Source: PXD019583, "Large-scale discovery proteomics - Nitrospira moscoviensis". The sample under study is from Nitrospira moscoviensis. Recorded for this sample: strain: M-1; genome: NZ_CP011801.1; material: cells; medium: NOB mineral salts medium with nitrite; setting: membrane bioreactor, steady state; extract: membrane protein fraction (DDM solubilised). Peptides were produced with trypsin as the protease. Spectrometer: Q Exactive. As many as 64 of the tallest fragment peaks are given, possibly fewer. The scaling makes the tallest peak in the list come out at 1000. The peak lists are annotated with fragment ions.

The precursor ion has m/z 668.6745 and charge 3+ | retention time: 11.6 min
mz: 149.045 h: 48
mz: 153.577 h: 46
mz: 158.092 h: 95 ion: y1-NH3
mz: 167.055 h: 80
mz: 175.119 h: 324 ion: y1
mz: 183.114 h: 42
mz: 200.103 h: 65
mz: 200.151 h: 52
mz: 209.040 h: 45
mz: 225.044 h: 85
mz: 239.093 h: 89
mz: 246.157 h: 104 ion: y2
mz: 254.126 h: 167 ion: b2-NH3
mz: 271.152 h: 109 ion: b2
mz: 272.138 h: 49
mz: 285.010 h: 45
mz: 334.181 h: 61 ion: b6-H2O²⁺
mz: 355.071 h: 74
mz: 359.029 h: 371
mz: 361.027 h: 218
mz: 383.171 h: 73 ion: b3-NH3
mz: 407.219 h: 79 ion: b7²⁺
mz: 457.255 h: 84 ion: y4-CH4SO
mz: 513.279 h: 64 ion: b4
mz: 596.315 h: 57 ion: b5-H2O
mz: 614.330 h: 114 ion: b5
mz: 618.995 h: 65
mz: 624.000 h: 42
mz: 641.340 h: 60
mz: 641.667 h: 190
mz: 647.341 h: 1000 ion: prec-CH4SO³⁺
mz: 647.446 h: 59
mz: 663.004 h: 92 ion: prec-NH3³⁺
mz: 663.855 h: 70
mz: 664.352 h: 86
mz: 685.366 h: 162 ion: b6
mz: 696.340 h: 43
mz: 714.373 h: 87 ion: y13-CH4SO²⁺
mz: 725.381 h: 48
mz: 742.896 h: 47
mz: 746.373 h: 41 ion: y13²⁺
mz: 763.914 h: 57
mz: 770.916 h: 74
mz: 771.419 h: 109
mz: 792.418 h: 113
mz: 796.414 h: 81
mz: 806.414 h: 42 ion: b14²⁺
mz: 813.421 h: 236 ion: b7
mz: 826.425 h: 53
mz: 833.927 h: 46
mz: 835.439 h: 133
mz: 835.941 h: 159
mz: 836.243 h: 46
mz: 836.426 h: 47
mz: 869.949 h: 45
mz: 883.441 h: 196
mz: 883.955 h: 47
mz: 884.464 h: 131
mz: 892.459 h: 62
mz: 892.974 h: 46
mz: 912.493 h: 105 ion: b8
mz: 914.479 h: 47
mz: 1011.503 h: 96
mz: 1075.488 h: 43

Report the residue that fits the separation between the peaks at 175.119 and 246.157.
The difference is 71.038, which corresponds to alanine (A), residue mass 71.037.

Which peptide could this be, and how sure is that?
NRELTAQVQSAREQM[+15.9949]AR (confidence 0.99)

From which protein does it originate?
LysM domain-containing protein (NITMOv2_2298, A0A0K2GCW8), residues 81 to 97.